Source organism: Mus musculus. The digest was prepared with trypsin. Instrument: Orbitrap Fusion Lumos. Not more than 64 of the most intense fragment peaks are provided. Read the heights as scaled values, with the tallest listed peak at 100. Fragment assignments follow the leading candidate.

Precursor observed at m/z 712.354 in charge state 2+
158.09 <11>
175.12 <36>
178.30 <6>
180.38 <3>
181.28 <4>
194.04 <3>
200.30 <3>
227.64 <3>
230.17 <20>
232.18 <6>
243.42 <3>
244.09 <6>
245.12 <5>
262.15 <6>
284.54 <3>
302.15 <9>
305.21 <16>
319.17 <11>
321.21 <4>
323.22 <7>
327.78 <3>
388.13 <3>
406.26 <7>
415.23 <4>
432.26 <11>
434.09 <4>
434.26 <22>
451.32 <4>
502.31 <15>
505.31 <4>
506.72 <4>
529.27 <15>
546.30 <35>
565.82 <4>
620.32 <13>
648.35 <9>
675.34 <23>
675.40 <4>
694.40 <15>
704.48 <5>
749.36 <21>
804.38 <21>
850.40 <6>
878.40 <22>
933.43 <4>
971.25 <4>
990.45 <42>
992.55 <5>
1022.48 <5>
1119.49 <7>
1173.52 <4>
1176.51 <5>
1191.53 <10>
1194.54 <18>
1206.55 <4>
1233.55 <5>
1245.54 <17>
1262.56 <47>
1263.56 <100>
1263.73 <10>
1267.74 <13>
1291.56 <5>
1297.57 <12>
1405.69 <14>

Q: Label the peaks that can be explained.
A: 158.09 y1-NH3 | 175.12 y1 | 244.09 int(EN) | 245.12 y2-NH3 | 262.15 y2 | 302.15 y3-NH3 | 305.21 cleaved tag | 319.17 y3 | 388.13 int(EEE) | 406.26 a1 | 415.23 y4-NH3 | 432.26 y4 | 434.26 b1 | 529.27 y5-NH3 | 546.30 y5 | 620.32 b3 | 675.34 y6 | 749.36 b4 | 804.38 y7 | 878.40 b5 | 933.43 y8 | 990.45 y9

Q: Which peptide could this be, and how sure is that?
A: (tmtpro)-EGEEENLGSR (99%)

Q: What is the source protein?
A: FHF complex subunit HOOK-interacting protein 1B (Fhip1b, Q3U2I3), residues 608 to 617.

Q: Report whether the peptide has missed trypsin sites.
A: There are none.

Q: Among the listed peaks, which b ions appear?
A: b1, b3, b4 and b5.